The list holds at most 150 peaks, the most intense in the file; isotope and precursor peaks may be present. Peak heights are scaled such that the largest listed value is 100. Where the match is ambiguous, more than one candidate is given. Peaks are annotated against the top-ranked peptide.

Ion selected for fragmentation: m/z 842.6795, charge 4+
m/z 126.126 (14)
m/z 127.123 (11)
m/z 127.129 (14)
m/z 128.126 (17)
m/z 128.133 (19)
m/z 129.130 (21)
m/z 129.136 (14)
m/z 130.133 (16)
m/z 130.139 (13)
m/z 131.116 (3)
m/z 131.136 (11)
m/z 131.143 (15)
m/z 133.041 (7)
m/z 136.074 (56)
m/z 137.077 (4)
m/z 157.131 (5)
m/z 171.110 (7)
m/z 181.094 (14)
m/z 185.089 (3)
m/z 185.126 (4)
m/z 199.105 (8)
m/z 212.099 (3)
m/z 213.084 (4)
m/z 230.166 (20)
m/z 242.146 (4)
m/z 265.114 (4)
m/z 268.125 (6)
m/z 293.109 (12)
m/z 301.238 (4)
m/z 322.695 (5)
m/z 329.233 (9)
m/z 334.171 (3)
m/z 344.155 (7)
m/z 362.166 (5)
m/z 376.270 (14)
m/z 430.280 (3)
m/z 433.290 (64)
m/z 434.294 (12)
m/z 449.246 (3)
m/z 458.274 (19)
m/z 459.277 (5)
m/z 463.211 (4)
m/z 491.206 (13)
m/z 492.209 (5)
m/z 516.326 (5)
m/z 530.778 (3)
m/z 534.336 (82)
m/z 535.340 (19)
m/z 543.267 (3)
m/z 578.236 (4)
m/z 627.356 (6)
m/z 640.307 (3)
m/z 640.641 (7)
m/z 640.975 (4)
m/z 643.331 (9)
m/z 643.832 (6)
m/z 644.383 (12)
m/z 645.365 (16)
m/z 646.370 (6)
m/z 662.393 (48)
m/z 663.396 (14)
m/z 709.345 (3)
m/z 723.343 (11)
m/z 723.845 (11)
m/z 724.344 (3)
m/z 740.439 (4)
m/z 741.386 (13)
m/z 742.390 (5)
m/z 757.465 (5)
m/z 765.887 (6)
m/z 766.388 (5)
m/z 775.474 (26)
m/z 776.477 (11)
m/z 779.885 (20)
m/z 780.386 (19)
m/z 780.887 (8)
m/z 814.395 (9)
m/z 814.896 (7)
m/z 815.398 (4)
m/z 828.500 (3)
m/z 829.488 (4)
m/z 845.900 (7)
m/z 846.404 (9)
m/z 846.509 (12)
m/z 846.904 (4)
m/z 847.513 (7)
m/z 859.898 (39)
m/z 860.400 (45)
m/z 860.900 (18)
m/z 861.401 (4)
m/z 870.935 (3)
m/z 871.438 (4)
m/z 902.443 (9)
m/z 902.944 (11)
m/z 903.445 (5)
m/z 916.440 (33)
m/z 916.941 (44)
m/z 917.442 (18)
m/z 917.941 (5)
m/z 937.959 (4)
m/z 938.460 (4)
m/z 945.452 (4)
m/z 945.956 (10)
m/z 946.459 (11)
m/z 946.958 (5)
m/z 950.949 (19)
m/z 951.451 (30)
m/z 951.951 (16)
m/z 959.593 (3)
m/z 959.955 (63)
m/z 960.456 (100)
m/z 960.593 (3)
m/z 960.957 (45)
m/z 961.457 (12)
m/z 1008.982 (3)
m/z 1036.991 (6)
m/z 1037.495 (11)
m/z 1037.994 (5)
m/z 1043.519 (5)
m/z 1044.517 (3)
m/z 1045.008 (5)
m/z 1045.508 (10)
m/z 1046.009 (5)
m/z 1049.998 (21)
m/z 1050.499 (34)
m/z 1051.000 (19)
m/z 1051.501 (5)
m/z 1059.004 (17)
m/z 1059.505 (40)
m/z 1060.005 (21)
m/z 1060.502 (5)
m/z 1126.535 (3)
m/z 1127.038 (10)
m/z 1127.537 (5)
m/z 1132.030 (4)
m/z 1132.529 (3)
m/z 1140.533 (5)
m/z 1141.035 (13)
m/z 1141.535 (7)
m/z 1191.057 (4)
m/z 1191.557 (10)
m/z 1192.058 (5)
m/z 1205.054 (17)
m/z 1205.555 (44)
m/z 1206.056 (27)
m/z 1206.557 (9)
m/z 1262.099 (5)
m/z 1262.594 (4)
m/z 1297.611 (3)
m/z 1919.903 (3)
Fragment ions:
ion	m/z
y1 +K[+229.1629]	376.270
y2 +G	433.290
y3 +T	534.336
y4 +Q	662.393
y5 +L	775.474
y6 +A	846.509
y7 +L	959.593
b1 +[+229.1629]-V	329.233
b2 +E	458.274
b5 +PAD	741.386
b6++ +R	449.246
b7++ +Y	530.778
b9++ +PQ	643.331
b10++ +C[+57.0215]	723.343
b11++ +L	779.885
b12++ +C[+57.0215]	859.898
b13++ +L	916.440
b14++ +S	959.955
b16++ +PT	1059.004
b17++ +Y	1140.533
b18++ +E	1205.054
y3-H2O	516.326
y4-H2O	644.383
y4-NH3	645.365
y4-H2O++	322.695
y5-H2O	757.465
y6-H2O	828.500
y6-NH3	829.488
b7-NH3	1043.519
b14-H2O++	950.949
b14-NH3++	951.451
b16-H2O++	1049.998
b16-NH3++	1050.499
b17-NH3++	1132.030
a1	301.238
a2	430.280
LA-CO internal	157.131
PT-CO internal	171.110
PT-H2O internal	181.094
SP internal	185.089
LA internal	185.126
PT internal	199.105
LQ internal	242.146
TY internal	265.114
YE internal	293.109
PTY-H2O internal	344.155
PTY internal	362.166
PTYE internal	491.206
Imm-C(cam)	133.041
Imm-Y	136.074
whole tag	230.166
reporter	126.126
reporter	127.123
reporter	127.129
reporter	128.126
reporter	128.133
reporter	129.130
reporter	129.136
reporter	130.133
reporter	130.139
reporter	131.136
reporter	131.143
Imm-Y iso1	137.077
y2 iso1	434.294
b2 iso1	459.277
PTYE internal iso1	492.209
y3 iso1	535.340
b9++ iso1	643.832
y4-NH3 iso1	646.370
y4 iso1	663.396
b10++ iso1	723.845
b10++ iso2	724.344
b5 iso1	742.390
y5 iso1	776.477
b11++ iso1	780.386
b11++ iso2	780.887
y6 iso1	847.513
b12++ iso1	860.400
b12++ iso2	860.900
b12++ iso3	861.401
b13++ iso1	916.941
b13++ iso2	917.442
b13++ iso3	917.941
b14-NH3++ iso1	951.951
b14++ iso1	960.456
y7 iso1	960.593
b14++ iso2	960.957
b14++ iso3	961.457
b7-NH3 iso1	1044.517
b16-NH3++ iso1	1051.000
b16-NH3++ iso2	1051.501
b16++ iso1	1059.505
b16++ iso2	1060.005
b16++ iso3	1060.502
b17-NH3++ iso1	1132.529
b17++ iso1	1141.035
b17++ iso2	1141.535
b18++ iso1	1205.555
b18++ iso2	1206.056
b18++ iso3	1206.557
Putative IDs:
- [+229.1629]-VEPADRYPQC[+57.0215]LC[+57.0215]LSPTYELALQTGK[+229.1629], probability 99%
Mods: a TMT 6/10/11-plex tag on the N-terminus, carbamidomethylation on C10, carbamidomethylation on C12 and a TMT 6/10/11-plex tag on K25
Elemental formula: C143[13C]8H241N35[15N]2O45S2
Calculated mass: 3366.7358 Da
Backbone bonds with an ion: 20 of 24
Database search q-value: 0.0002
Protein: ATP-dependent RNA helicase DDX19A (Ddx19a, Q61655)
Location: 155-179
Species: Mus musculus

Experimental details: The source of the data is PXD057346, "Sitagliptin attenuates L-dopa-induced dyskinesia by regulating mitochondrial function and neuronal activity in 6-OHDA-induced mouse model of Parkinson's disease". Organism(s): Mus musculus. Recorded for this sample: run type: fraction series; material: striatum; mixed conditions: vehicle + L-dopa and sitagliptin + L-dopa; fraction: fraction 05. The digestion used trypsin. Which instrument and fragmentation? Orbitrap Exploris 240 and HCD.